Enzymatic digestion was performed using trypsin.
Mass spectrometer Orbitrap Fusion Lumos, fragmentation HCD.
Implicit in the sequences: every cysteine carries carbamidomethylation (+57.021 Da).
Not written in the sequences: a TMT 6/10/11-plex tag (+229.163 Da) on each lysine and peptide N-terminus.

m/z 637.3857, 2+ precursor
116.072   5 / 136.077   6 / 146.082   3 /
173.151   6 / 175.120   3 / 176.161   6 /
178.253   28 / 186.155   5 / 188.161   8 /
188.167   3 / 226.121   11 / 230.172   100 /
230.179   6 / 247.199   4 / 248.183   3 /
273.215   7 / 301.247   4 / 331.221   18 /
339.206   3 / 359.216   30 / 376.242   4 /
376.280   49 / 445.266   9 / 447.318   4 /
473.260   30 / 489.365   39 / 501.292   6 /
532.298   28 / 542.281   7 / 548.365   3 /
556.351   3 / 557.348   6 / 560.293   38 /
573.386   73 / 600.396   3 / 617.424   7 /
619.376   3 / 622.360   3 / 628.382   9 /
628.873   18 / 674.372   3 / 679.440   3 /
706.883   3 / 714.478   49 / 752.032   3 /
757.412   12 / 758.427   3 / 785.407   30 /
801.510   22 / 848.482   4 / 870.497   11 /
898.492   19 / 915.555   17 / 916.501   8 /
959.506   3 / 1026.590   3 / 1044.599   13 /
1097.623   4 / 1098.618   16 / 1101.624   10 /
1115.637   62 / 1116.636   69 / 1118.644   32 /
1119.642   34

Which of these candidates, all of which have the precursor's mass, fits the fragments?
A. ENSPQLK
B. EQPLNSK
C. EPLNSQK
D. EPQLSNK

A = ENSPQLK. Matched b and y ions stand at 11 for A, 4 for B, 4 for C and 4 for D.

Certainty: confident
Peak labels: 226.121 is int. PQ; 230.172 is whole tag; 331.221 is a1; 339.206 is int. PQL; 359.216 is b1; 376.280 is y1; 445.266 is a2; 473.260 is b2; 489.365 is y2; 532.298 is a3; 542.281 is b3-18; 560.293 is b3; 600.396 is y3-17; 617.424 is y3; 628.382 is prec-18^2+; 628.873 is prec-17^2+; 714.478 is y4; 757.412 is a5; 785.407 is b5; 801.510 is y5; 870.497 is a6; 898.492 is b6; 915.555 is y6